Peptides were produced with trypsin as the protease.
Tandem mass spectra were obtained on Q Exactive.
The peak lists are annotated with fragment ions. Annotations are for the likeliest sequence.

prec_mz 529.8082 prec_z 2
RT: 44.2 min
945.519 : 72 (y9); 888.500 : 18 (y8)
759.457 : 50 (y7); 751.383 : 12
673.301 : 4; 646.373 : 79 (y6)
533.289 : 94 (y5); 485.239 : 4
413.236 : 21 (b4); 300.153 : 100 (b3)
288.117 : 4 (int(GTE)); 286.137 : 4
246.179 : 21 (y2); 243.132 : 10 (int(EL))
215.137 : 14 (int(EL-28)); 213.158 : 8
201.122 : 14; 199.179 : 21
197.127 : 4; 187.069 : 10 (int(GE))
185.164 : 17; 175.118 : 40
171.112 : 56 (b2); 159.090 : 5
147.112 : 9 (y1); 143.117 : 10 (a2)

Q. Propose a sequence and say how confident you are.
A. LGELLGTEVK, probability 0.99

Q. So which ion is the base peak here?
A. What appears at m/z 300.153 is b3, namely the first 3 residues (LGE), charge 1+.